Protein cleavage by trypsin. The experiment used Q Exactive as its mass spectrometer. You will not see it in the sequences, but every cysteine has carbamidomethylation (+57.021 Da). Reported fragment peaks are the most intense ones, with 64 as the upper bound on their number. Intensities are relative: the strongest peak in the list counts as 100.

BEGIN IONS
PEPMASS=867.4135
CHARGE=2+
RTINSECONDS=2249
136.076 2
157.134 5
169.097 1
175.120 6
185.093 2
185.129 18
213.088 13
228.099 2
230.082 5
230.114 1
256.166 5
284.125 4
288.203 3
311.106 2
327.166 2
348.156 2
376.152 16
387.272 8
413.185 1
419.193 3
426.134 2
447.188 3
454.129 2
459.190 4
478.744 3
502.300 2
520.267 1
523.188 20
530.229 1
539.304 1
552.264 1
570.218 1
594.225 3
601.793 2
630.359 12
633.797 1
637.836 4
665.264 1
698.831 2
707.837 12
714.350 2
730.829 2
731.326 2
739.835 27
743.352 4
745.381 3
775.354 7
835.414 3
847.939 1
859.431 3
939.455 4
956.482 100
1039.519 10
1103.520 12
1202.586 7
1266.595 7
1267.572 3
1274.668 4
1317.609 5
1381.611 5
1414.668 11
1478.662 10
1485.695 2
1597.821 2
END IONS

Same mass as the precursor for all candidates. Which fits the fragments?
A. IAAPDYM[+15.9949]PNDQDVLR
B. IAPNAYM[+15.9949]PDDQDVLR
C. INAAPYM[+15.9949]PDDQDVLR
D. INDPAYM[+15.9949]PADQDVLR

Option A, IAAPDYM[+15.9949]PNDQDVLR.

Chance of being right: 0.99
Marked peaks: y1 +R = 175.120 | y2 +L = 288.203 | y3 +V = 387.272 | y4 +D = 502.300 | y5 +Q = 630.359 | y6 +D = 745.381 | y7 +N = 859.431 | y8 +P = 956.482 | y8++ = 478.744 | y9 +M[+15.9949] = 1103.520 | y9++ = 552.264 | y10++ +Y = 633.797 | y11 +D = 1381.611 | y12 +P = 1478.662 | y12++ = 739.835 | y13++ +A = 775.354 | b2 +IA = 185.129 | b3 +A = 256.166 | y8-NH3 = 939.455 | y9-CH4SO = 1039.519 | y9-CH4SO++ = 520.267 | y10-CH4SO = 1202.586 | y10-CH4SO++ = 601.793 | y11-CH4SO = 1317.609 | y12-CH4SO = 1414.668 | y12-CH4SO++ = 707.837 | y12-H2O++ = 730.829 | y12-NH3++ = 731.326 | y13-CH4SO = 1485.695 | y13-CH4SO++ = 743.352 | b7-CH4SO = 714.350 | a2 = 157.134 | precursor-CH4SO++ = 835.414 | int(AP) = 169.097 | int(PD-CO) = 185.093 | int(PD) = 213.088 | int(APD) = 284.125 | int(YM[+15.9949]) = 311.106 | int(PDY) = 376.152 | int(DYM[+15.9949]) = 426.134 | int(APDY) = 447.188 | int(PDYM[+15.9949]) = 523.188 | int(PNDQD) = 570.218 | immonium Y = 136.076